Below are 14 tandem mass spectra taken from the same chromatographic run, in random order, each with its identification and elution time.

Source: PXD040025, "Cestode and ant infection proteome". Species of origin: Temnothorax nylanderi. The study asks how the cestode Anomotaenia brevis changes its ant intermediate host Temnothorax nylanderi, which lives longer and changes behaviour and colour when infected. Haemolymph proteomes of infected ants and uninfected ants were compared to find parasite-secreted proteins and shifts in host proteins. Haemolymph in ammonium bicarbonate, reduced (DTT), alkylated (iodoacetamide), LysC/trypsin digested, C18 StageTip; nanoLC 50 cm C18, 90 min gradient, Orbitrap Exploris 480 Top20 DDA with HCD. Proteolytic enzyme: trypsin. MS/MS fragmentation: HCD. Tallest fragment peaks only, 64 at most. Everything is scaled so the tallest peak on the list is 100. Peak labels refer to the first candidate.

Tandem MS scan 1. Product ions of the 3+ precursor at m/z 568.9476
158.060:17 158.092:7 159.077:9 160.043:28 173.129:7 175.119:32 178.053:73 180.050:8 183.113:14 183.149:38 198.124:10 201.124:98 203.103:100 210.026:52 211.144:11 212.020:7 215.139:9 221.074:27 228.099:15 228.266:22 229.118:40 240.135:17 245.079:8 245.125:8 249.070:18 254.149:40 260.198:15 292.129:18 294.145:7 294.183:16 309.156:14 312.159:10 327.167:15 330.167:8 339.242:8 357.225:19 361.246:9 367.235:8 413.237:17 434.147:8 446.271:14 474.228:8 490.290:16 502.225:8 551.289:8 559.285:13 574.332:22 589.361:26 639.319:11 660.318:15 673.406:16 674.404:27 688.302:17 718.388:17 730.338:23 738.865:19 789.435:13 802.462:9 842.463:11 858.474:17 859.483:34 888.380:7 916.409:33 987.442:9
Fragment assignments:
260.198	y2 +LK
361.246	y3 +T
490.290	y4 +E
589.361	y5 +V
789.435	y7 +AE
738.865	y13++
229.118	b2 +DI
330.167	b3 +T
730.338	b6 +RDE
916.409	b8 +AD
987.442	b9 +A
312.159	b3-H2O
201.124	a2
502.225	internal TRDE
Matches:
  DITRDEADAEVETLK: 0.99
Eluted at 57.6 min

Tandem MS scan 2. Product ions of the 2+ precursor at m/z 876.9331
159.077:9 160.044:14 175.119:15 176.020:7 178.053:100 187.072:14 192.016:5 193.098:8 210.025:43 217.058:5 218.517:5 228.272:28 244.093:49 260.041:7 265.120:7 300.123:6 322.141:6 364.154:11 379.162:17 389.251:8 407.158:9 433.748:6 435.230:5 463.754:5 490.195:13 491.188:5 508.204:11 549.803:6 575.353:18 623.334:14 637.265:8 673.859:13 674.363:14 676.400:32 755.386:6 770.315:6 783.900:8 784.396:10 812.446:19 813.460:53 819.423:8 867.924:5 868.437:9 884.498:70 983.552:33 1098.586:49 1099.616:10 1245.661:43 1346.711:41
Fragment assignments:
175.119	y1 +R
389.251	y3 +LT
575.353	y5 +SV
676.400	y6 +T
813.460	y7 +H
884.498	y8 +A
1098.586	y10 +DV
549.803	y10++
1245.661	y11 +F
623.334	y11++
1346.711	y12 +T
673.859	y12++
755.386	y13++ +Y
783.900	y14++ +G
819.423	y15++ +A
187.072	b2 +DA
244.093	b3 +G
407.158	b4 +Y
508.204	b5 +T
433.748	y8-H2O++
490.195	b5-H2O
637.265	b6-H2O
159.077	a2
379.162	a4
867.924	precursor-H2O++
265.120	internal YT
322.141	internal GYT
364.154	internal TFD
674.363	y12++ 13C
784.396	y14++ 13C
Matches:
  DAGYTFDVAHTSVLTR: 0.99
Eluted at 78.3 min

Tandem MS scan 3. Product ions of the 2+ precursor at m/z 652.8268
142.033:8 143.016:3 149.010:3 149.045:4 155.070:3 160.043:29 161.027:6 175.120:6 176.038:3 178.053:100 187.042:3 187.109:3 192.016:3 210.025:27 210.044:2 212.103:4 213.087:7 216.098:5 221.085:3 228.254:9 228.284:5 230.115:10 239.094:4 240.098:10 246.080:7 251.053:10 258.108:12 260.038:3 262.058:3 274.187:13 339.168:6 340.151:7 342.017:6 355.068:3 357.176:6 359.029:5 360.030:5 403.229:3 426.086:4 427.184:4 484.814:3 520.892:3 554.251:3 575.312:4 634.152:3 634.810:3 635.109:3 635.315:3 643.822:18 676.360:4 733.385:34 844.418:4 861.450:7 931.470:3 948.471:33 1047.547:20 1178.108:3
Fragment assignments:
175.120	y1 +R
274.187	y2 +V
403.229	y3 +E
575.312	y5 +TA
676.360	y6 +T
733.385	y7 +G
861.450	y8 +Q
948.471	y9 +S
1047.547	y10 +V
258.108	b2 +QE
357.176	b3 +V
844.418	y8-NH3
240.098	b2-H2O
339.168	b3-H2O
340.151	b3-NH3
427.184	b4-NH3
554.251	b5-H2O
230.115	a2
643.822	precursor-H2O++
187.109	internal VS
216.098	internal SQ
Matches:
  QEVSQGTTAEVR: 0.99
Eluted at 25.7 min

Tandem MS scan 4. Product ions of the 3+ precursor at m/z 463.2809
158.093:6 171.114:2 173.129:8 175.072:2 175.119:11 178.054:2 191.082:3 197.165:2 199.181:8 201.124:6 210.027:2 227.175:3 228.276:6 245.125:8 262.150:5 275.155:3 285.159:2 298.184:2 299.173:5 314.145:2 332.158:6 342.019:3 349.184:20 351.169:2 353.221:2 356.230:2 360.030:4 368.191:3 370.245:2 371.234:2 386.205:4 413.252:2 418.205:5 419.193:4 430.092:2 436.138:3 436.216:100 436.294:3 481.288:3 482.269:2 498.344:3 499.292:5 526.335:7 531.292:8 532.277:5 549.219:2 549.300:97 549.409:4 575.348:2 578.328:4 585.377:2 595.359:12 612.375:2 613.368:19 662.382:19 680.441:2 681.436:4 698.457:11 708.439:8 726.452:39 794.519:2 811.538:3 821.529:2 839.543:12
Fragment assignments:
175.119	y1 +R
262.150	y2 +S
349.184	y3 +S
436.216	y4 +S
549.300	y5 +L
275.155	y5++
662.382	y6 +I
356.230	b3 +KVQ
413.252	b4 +G
526.335	b5 +I
613.368	b6 +S
726.452	b7 +L
839.543	b8 +I
158.093	y1-NH3
245.125	y2-NH3
332.158	y3-NH3
418.205	y4-H2O
419.193	y4-NH3
531.292	y5-H2O
532.277	y5-NH3
595.359	b6-H2O
298.184	b6-H2O++
708.439	b7-H2O
821.529	b8-H2O
498.344	a5
585.377	a6
698.457	a7
811.538	a8
171.114	internal GI
173.129	internal IS-CO
175.072	internal SS
199.181	internal LI-CO
201.124	internal IS
227.175	internal LI
285.159	internal VQG
299.173	internal QGI
386.205	internal QGIS
Matches:
  KVQGISLILSSSR: 0.99
Eluted at 72.8 min

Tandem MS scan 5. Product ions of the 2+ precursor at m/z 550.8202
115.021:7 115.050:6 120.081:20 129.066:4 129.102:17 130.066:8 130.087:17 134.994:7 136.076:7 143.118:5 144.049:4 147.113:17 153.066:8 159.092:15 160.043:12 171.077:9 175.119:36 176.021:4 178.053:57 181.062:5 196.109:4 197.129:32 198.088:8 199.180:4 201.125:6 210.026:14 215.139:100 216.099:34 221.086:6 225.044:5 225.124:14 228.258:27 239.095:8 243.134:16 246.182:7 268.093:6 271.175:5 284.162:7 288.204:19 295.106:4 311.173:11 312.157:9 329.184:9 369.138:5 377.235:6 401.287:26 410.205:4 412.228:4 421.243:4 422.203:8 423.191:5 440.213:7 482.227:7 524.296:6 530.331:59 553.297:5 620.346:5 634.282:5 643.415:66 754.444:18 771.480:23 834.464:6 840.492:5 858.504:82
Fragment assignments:
175.119	y1 +R
288.204	y2 +L
401.287	y3 +L
530.331	y4 +E
643.415	y5 +L
771.480	y6 +Q
858.504	y7 +S
243.134	b2 +EL
271.175	y2-NH3
754.444	y6-NH3
377.235	y6-H2O++
840.492	y7-H2O
421.243	y7-NH3++
225.124	b2-H2O
312.157	b3-H2O
440.213	b4-H2O
553.297	b5-H2O
215.139	a2
198.088	internal SQ-H2O
201.125	internal LS
216.099	internal SQ
311.173	internal LSQ-H2O
329.184	internal LSQ
Matches:
  ELSQLELLR: 0.99
Eluted at 83.2 min

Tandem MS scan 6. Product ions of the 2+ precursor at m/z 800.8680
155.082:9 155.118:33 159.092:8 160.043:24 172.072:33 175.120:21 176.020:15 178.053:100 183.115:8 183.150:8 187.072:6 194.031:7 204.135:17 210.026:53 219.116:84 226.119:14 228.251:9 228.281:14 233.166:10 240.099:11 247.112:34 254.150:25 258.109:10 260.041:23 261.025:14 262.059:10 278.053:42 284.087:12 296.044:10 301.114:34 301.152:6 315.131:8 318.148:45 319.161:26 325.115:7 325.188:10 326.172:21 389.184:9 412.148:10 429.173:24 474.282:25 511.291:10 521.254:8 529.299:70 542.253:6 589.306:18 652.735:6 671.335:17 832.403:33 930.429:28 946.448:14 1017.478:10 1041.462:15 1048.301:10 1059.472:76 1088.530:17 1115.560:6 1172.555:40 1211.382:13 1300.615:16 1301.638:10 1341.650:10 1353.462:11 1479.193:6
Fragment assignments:
175.120	y1 +R
474.282	y3 +WL
589.306	y4 +D
930.429	y7 +EPD
1059.472	y8 +E
1172.555	y9 +I
1300.615	y10 +Q
172.072	b2 +NG
301.114	b3 +E
429.173	b4 +Q
542.253	b5 +I
1041.462	y8-H2O
284.087	b3-NH3
412.148	b4-NH3
315.131	internal GEQ
159.092	Imm-W
Matches:
  NGEQIEEPDDWLR: 0.99
Eluted at 80.8 min

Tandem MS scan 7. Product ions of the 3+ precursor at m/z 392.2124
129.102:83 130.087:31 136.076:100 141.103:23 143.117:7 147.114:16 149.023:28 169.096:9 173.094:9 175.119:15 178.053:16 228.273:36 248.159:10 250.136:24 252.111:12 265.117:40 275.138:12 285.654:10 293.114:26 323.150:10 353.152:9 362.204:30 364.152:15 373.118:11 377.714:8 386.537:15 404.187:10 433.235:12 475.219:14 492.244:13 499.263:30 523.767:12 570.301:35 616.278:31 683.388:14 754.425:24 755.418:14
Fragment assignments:
147.114	y1 +K
248.159	y2 +T
362.204	y3 +N
499.263	y4 +H
250.136	y4++
570.301	y5 +A
285.654	y5++
683.388	y6 +L
754.425	y7 +A
377.714	y7++
523.767	y9++ +YE
492.244	b4
129.102	y1-H2O
130.087	y1-NH3
173.094	y3-NH3++
433.235	y8-H2O++
275.138	b2-NH3
404.187	b3-NH3
475.219	b4-NH3
386.537	precursor-NH3+++
252.111	internal HN
265.117	internal YE-CO
293.114	internal YE
323.150	internal AHN
364.152	internal YEA
136.076	Imm-Y
Matches:
  KYEALAHNTK: 0.99
Eluted at 16.1 min

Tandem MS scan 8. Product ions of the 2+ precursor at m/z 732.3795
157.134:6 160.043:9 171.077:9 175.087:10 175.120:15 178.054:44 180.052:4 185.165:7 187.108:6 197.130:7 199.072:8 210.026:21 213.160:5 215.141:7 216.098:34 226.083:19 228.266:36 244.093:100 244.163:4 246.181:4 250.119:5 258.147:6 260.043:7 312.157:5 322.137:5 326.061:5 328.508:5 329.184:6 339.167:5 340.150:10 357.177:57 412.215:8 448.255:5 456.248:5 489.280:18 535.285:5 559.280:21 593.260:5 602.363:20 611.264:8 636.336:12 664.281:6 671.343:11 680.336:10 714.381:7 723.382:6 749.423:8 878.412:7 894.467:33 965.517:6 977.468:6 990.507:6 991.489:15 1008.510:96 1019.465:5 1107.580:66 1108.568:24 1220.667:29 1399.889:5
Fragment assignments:
175.120	y1 +R
489.280	y4 +SNL
602.363	y5 +I
894.467	y7 +YE
1008.510	y8 +N
1107.580	y9 +V
1220.667	y10 +L
244.093	b2 +NE
357.177	b3 +L
456.248	b4 +V
714.381	y6-NH3
990.507	y8-H2O
991.489	y8-NH3
226.083	b2-H2O
339.167	b3-H2O
340.150	b3-NH3
216.098	a2
329.184	a3
723.382	precursor-H2O++
185.165	internal LV-CO
213.160	internal LV
Matches:
  NELVNYEISNLR: 0.99
Eluted at 79.1 min

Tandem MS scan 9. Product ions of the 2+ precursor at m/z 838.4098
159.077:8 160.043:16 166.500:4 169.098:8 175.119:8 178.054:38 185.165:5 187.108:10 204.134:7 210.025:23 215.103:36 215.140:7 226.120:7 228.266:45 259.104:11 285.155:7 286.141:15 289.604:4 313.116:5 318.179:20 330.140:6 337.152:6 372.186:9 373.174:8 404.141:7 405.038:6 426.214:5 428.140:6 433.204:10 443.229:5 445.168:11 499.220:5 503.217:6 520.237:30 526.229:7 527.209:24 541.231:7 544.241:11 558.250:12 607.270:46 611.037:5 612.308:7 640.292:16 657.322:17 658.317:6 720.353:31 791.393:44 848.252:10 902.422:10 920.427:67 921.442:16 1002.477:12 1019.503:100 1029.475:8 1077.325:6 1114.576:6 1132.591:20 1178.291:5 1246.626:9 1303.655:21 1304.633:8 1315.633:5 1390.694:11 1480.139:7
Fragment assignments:
204.134	y2 +GK
318.179	y3 +N
433.204	y4 +D
520.237	y5 +S
607.270	y6 +S
720.353	y7 +L
791.393	y8 +A
920.427	y9 +E
1019.503	y10 +V
1132.591	y11 +I
1246.626	y12 +N
1303.655	y13 +G
1390.694	y14 +S
215.103	b2 +VD
286.141	b3 +A
373.174	b4 +S
544.241	b6 +GN
657.322	b7 +I
503.217	y5-NH3
902.422	y9-H2O
1002.477	y10-NH3
1114.576	y11-H2O
526.229	b6-H2O
527.209	b6-NH3
640.292	b7-NH3
187.108	a2
159.077	internal AS
259.104	internal SGN
285.155	internal GNI
330.140	internal ASGN
372.186	internal SGNI
404.141	internal SSDN
Matches:
  VDASGNIVEALSSDNGK: 0.99
Eluted at 77.4 min

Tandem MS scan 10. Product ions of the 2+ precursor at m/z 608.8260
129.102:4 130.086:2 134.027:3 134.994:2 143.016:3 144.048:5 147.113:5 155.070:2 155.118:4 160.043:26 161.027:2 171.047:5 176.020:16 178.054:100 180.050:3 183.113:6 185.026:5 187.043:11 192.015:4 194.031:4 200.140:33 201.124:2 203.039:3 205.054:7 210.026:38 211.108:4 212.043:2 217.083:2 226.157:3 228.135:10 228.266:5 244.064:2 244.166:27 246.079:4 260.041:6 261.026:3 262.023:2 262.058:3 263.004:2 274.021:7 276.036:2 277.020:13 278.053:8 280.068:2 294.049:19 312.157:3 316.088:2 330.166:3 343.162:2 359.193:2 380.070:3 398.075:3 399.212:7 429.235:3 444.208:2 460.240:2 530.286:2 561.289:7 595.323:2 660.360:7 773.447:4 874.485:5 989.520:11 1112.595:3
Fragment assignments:
147.113	y1 +K
244.166	y2 +P
359.193	y3 +D
460.240	y4 +T
561.289	y5 +T
660.360	y6 +V
773.447	y7 +L
874.485	y8 +T
989.520	y9 +D
228.135	b2 +NL
343.162	b3 +D
444.208	b4 +T
129.102	y1-H2O
130.086	y1-NH3
226.157	y2-H2O
429.235	y8-NH3++
211.108	b2-NH3
200.140	a2
312.157	internal LDT-H2O
330.166	internal LDT
Matches:
  NLDTLVTTDPK: 0.99
Eluted at 61.5 min

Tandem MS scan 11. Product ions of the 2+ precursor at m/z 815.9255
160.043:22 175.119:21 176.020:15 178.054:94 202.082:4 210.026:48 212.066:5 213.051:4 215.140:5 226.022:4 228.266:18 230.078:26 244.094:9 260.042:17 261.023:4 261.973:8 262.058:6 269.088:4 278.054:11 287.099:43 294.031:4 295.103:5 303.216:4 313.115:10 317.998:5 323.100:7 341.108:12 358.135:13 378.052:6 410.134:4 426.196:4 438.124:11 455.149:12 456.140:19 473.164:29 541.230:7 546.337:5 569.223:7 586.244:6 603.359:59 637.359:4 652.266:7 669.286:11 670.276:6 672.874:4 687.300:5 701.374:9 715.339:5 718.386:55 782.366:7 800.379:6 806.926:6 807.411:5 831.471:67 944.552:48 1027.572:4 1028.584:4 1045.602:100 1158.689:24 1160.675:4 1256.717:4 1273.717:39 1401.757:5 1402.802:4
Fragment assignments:
175.119	y1 +R
303.216	y2 +K
546.337	y5 +GSV
603.359	y6 +G
718.386	y7 +D
831.471	y8 +I
944.552	y9 +L
1045.602	y10 +T
1158.689	y11 +I
1273.717	y12 +D
637.359	y12++
672.874	y13++ +A
1401.757	y14 +G
230.078	b2 +DN
287.099	b3 +G
358.135	b4 +A
473.164	b5 +D
586.244	b6 +I
687.300	b7 +T
800.379	b8 +L
1028.584	y10-NH3
212.066	b2-H2O
213.051	b2-NH3
269.088	b3-H2O
341.108	b4-NH3
455.149	b5-H2O
456.140	b5-NH3
569.223	b6-NH3
669.286	b7-H2O
670.276	b7-NH3
782.366	b8-H2O
202.082	a2
806.926	precursor-H2O++
807.411	precursor-NH3++
215.140	internal IT
244.094	internal GAD
Matches:
  DNGADITLIDGGSVKR: 0.99
Eluted at 63.5 min

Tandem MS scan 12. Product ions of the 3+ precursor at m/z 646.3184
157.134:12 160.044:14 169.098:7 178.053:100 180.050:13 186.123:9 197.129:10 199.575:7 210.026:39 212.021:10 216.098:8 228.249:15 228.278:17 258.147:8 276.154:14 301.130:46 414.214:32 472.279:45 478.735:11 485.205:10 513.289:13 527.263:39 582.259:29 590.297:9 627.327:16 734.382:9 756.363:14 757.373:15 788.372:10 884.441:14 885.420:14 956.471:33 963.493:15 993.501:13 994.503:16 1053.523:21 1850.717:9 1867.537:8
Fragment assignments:
276.154	y2 +EK
472.279	y4 +PV
788.372	y7 +NSD
956.471	y9 +PA
478.735	y9++
1053.523	y10 +P
527.263	y10++
301.130	b2 +YH
414.214	b3 +I
513.289	b4 +V
627.327	b5 +N
756.363	b6 +E
884.441	b7 +Q
258.147	y2-H2O
169.098	internal PA
197.129	internal PV
Matches:
  YHIVNEQPPANSDPVEK: 0.99
Eluted at 45.9 min

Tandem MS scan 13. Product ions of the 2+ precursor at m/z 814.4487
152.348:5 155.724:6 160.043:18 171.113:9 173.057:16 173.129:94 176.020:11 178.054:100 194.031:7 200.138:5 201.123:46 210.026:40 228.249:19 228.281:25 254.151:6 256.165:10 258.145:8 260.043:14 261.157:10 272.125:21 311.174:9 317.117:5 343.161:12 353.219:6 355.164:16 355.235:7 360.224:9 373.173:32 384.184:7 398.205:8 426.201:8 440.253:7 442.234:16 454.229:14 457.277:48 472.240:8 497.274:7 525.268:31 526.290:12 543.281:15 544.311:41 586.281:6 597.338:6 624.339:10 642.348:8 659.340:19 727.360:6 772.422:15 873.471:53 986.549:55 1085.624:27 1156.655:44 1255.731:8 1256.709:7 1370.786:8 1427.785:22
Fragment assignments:
360.224	y3 +NVK
457.277	y4 +P
544.311	y5 +S
659.340	y6 +D
772.422	y7 +I
873.471	y8 +T
986.549	y9 +I
1085.624	y10 +V
1156.655	y11 +A
1255.731	y12 +V
1427.785	y14 +GD
201.123	b2 +TV
258.145	b3 +G
373.173	b4 +D
472.240	b5 +V
543.281	b6 +A
642.348	b7 +V
440.253	y4-NH3
355.164	b4-H2O
454.229	b5-H2O
525.268	b6-H2O
624.339	b7-H2O
173.129	a2
171.113	internal VA
173.057	internal GD
272.125	internal VGD
311.174	internal PNV
343.161	internal GDVA
398.205	internal SPNV
Matches:
  TVGDVAVITIDSPNVK: 0.99
Eluted at 83.3 min

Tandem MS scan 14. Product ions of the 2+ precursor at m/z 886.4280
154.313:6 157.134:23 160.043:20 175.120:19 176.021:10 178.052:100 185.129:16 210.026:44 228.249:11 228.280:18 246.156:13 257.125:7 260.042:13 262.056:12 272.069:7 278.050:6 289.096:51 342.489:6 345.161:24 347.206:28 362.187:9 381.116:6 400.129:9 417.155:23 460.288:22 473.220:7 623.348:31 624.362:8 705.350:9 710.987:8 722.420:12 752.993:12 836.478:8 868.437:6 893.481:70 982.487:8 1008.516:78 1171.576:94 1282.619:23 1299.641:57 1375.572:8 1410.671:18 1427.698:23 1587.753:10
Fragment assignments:
175.120	y1 +R
246.156	y2 +A
347.206	y3 +T
460.288	y4 +L
623.348	y5 +Y
722.420	y6 +V
836.478	y7 +N
893.481	y8 +G
1008.516	y9 +D
1171.576	y10 +Y
1299.641	y11 +Q
1427.698	y12 +Q
185.129	b2 +AL
345.161	b3 +C(+57.02)
473.220	b4 +Q
1282.619	y11-NH3
1410.671	y12-NH3
705.350	y12-H2O++
157.134	a2
257.125	internal QQ
289.096	internal C(+57.02)Q
417.155	internal C(+57.02)QQ
Matches:
  ALC(+57.02)QQYDGNVYLTAR: 0.99
Eluted at 66.8 min